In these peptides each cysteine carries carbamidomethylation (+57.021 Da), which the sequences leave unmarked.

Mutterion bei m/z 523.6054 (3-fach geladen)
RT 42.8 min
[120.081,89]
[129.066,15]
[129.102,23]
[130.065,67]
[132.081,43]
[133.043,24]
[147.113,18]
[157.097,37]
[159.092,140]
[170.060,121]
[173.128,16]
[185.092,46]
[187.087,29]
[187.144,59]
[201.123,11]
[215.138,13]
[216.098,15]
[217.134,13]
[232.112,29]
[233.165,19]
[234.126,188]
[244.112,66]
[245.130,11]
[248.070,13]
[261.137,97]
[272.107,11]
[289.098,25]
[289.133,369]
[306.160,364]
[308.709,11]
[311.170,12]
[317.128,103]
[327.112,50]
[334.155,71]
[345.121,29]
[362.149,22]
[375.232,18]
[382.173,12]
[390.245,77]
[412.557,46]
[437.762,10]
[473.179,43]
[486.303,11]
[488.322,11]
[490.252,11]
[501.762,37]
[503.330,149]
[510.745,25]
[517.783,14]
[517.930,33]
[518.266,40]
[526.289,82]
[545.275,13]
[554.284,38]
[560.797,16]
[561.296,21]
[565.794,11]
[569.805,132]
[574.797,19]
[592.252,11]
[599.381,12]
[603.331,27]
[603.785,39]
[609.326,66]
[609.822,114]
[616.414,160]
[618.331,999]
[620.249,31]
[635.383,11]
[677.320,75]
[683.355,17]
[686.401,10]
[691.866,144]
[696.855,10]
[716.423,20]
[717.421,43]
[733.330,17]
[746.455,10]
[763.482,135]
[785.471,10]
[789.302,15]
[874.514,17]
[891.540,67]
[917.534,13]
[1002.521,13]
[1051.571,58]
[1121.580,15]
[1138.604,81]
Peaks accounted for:
120.081 F immonium
129.102 y1-H2O
133.043 C(cam) immonium
147.113 y1
157.097 PS-CO internal
159.092 W immonium
185.092 PS internal
217.134 FP-CO internal
245.130 FP internal
248.070 SC internal
289.098 CQ internal
306.160 a2
308.709 y5^2
327.112 PSC-H2O internal
334.155 b2
345.121 PSC internal
390.245 y3
412.557 y10^3
437.762 y7-NH3^2
473.179 PSCQ internal
486.303 y4-NH3
503.330 y4
517.930 parent-NH3^3
518.266 parent-NH3^3 M+1
526.289 y8^2
560.797 y9-H2O^2
561.296 y9-NH3^2
569.805 y9^2
599.381 y5-NH3
609.326 y10-H2O^2
609.822 y10-NH3^2
616.414 y5
618.331 y10^2
620.249 PSCQF internal
683.355 y11-NH3^2
691.866 y11^2
733.330 PSCQFL internal
746.455 y6-NH3
763.482 y6
789.302 b6-NH3
874.514 y7-NH3
891.540 y7
1051.571 y8
1121.580 y9-NH3
1138.604 y9
Leading candidate: WFPSCQFLLRSK
Match probability: 99%
Chemical formula: C74H109N19O17S | Calculated mass: 1567.7970 Da | Matched intensity: 67% | Bond coverage: 10 of 11

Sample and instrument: Experimental condition: run type: standard. Fragmentation: HCD. No biological sample was used; the peptides were synthesised.